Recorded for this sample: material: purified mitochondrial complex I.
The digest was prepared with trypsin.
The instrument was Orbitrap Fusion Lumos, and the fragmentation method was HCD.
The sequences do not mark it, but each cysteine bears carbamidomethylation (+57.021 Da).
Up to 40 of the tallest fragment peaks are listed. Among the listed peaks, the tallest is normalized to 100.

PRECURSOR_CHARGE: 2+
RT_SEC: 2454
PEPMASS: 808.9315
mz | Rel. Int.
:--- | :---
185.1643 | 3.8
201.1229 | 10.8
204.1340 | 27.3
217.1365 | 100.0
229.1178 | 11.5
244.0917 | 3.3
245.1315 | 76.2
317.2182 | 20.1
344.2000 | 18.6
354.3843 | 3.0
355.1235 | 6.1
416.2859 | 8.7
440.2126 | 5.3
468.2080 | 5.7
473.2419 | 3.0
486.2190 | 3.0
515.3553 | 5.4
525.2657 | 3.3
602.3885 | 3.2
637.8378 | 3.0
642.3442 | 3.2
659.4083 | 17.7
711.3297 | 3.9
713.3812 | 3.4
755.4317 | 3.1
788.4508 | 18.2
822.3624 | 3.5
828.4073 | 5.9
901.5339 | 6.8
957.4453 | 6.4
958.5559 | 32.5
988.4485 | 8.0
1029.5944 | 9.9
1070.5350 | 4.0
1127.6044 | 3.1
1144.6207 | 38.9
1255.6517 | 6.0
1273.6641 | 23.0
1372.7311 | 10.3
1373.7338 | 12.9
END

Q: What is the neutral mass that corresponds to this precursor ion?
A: Mass (neutral) 1615.848 Da, computed as (m/z − 1.00728) × 2.

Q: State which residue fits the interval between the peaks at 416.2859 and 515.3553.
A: Here the gap is 99.0694, a match for valine (V) with its residue mass of 99.0684.

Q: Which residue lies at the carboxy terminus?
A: That is lysine (K).

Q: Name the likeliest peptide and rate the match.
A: MIVEN(+0.98)AGLEGSVVIGK
Match confidence: 99%
Other contenders: nothing close

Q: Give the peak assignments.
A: a2+ 217.1365 | b2+ 245.1315 | y12+ 1144.6207 | y10+ 958.5559 | y2+ 204.1340 | y13+ 1273.6641 | y3+ 317.2182 | b3+ 344.2000 | y8+ 788.4508 | y7+ 659.4083 | y14+ isotope 1373.7338 | internal VE 229.1178 | internal VE-CO 201.1229 | y14+ 1372.7311 | y11+ 1029.5944 | y4+ 416.2859 | y9+ 901.5339 | y13-H2O+ 1255.6517 | y5+ 515.3553 | internal N(+0.98)AG 244.0917 | y6+ 602.3885 | b4+ 473.2419

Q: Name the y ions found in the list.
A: y2, y3, y4, y5, y6, y7, y8, y9, y10, y11, y12, y13 and y14.